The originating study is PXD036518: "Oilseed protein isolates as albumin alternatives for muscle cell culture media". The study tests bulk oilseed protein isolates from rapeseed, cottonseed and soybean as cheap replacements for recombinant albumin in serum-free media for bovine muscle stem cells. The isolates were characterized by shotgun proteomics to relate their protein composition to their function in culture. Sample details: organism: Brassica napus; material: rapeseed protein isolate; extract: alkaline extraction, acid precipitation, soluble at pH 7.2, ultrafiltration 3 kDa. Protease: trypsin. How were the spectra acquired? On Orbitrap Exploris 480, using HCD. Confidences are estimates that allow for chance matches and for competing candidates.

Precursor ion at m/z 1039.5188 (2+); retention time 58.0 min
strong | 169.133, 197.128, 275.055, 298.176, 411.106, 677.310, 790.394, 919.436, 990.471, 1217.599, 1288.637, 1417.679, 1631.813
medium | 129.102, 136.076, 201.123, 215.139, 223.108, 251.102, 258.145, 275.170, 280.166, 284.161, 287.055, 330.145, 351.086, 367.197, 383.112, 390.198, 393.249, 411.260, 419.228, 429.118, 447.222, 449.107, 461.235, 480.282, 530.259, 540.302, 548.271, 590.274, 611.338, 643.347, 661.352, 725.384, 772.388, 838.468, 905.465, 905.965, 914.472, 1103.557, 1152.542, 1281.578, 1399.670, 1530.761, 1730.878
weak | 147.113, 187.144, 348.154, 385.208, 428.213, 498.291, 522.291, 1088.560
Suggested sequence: YSPVTLEANLAELSEADQK - 0.99
Elemental formula: C90H144N22O34
Calculated mass: 2077.0215 Da
Error: +0.7 ppm
Share of listed intensity explained: 81%
Bond coverage: 17 of 18
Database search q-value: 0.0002
Order not shown by the fragments: Y1-S2
Labelled peaks:
| m/z | ion |
|---|---|
| 1288.637 | b_12 |
| 1417.679 | y_13 |
| 990.471 | y_9 |
| 1631.813 | y_15 |
| 677.310 | y_6 |
| 1217.599 | y_11 |
| 169.133 | int PV-CO |
| 197.128 | int PV |
| 298.176 | int PVT |
| 919.436 | y_8 |
| 790.394 | b_7 |
| 1530.761 | y_14 |
| 1103.557 | y_10 |
| 280.166 | int PVT-H2O |
| 461.235 | y_4 |
| 540.302 | int PVTLE |
| 275.170 | y_2 |
| 330.145 | b_3-H2O |
| 390.198 | y_3 |
| 643.347 | b_6-H2O |
| 590.274 | y_5 |
| 914.472 | y_17^2 |
| 905.965 | y_17-NH3^2 |
| 419.228 | a_4 |
| 258.145 | y_2-NH3 |
| 411.260 | int PVTL |
| 611.338 | int PVTLEA |
| 447.222 | b_4 |
| 661.352 | b_6 |
| 530.259 | b_5-H2O |
| 284.161 | int SPV |
| 215.139 | int TL |
| 223.108 | a_2 |
| 136.076 | imm Y |
| 251.102 | b_2 |
| 1399.670 | y_13-H2O |
| 201.123 | int VT |
| 548.271 | b_5 |
| 129.102 | y_1-H2O |
| 905.465 | y_17-H2O^2 |
| 1730.878 | y_16 |
| 772.388 | b_7-H2O |
| 1088.560 | b_10 |
| 147.113 | y_1 |
| 187.144 | int TL-CO |
| 385.208 | int SPVT |
| 348.154 | b_3 |
| 428.213 | int LEAN |